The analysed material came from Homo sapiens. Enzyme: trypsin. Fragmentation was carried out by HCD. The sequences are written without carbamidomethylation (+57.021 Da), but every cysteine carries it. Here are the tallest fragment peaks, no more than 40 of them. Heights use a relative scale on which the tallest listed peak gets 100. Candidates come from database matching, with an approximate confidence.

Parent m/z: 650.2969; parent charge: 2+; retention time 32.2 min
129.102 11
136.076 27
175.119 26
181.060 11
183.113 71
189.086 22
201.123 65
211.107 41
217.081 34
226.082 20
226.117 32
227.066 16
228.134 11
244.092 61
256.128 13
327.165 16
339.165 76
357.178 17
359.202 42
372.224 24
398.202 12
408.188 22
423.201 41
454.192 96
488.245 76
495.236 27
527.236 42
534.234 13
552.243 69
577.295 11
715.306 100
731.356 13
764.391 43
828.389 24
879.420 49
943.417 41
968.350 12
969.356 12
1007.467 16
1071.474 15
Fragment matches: y1 = 175.119 | y3 = 423.201 | y4 = 552.243 | y5 = 715.306 | y6 = 828.389 | y7 = 943.417 | y8 = 1071.474 | b3 = 357.178 | y3-CH4SO = 359.202 | y4-CH4SO = 488.245 | y4-H2O = 534.234 | y6-CH4SO = 764.391 | y7-CH4SO = 879.420 | y8-H2O^2 = 527.236 | b2-H2O = 211.107 | b3-H2O = 339.165 | b4-H2O = 454.192 | a2 = 201.123 | VQ internal = 228.134 | QD internal = 244.092 | Y immonium = 136.076
Possible peptides: {"EVQDLYETM(+15.99)R": "99%"}
Explained intensity: 71%
Bond coverage: 7 of 9
Taxon: Homo sapiens
Order taken from the database: E1-V2, T8-M9